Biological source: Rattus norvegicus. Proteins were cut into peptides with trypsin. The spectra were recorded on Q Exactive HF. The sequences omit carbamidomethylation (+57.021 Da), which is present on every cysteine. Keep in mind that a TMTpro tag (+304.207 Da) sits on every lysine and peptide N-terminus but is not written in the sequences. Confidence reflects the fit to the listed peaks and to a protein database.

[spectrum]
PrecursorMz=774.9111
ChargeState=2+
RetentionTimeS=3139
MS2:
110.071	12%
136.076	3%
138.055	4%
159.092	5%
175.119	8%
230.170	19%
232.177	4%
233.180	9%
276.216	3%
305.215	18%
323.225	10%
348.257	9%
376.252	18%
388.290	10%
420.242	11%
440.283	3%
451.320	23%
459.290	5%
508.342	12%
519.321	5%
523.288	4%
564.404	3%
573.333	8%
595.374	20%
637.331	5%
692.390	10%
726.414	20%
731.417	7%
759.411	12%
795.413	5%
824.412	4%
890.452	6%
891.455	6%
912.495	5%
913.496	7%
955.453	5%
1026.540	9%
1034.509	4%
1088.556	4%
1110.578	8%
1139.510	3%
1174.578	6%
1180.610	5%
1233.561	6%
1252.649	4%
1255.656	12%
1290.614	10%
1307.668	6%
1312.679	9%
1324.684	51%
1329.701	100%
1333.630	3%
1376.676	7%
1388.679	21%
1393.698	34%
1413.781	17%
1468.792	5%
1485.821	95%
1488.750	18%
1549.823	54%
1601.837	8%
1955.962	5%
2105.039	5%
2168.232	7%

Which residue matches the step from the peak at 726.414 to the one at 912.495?
The difference is 186.081, which corresponds to tryptophan (W), residue mass 186.079.

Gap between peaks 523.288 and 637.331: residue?
The residue mass of asparagine (N) is 114.043, which matches the gap of 114.043.

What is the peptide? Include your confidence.
AM(ox)NWMSGK
Reliability: 0.99

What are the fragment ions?
159.09 immonium W; 305.22 tag ion; 348.26 a1; 376.25 b1; 451.32 y1; 459.29 b2-64; 508.34 y2; 523.29 b2; 573.33 b3-64; 595.37 y3; 637.33 b3; 726.41 y4; 759.41 b4-64; 890.45 b5-64; 912.50 y5; 1026.54 y6; 1034.51 b7-64